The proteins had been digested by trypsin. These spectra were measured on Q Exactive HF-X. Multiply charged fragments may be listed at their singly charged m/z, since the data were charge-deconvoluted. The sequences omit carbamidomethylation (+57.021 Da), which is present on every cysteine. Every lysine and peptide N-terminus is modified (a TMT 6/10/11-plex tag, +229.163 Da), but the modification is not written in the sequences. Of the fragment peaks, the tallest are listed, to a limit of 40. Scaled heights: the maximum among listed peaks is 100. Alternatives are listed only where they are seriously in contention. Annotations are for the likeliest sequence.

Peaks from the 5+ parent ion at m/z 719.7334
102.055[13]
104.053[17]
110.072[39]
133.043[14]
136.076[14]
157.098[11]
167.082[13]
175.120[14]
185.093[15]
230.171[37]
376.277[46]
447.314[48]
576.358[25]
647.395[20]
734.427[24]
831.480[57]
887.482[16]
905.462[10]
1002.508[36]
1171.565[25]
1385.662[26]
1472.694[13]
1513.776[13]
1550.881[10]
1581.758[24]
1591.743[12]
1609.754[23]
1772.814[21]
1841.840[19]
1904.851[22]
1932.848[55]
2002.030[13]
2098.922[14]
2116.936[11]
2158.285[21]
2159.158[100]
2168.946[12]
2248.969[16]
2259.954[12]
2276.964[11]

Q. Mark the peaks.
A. y1 (376.277) | y2 (447.314) | y3 (576.358) | y4 (647.395) | y5 (734.427) | y6 (831.480) | b6 (905.462) | b8 (1171.565) | b10 (1385.662) | b11 (1472.694) | b12 (1609.754) | b13 (1772.814) | b14 (1932.848) | b16 (2116.936) | b17 (2276.964) | b12-H2O (1591.743) | b16-H2O (2098.922) | a12 (1581.758) | a14 (1904.851) | a17 (2248.969) | int(PS-CO) (157.098) | int(PS-H2O) (167.082) | int(PS) (185.093) | imm E (102.055) | imm M (104.053) | imm H (110.072) | imm C(cam) (133.043) | imm Y (136.076) | cleaved tag (230.171)

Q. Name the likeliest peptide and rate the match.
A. SLECVSHEVDSHYCPSCLENMPSAEAK (firm, 99%)

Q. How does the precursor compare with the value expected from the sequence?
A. With a calculated m/z of 719.7333, the error comes to +0.2 ppm.

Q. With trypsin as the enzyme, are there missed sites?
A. No missed cleavages.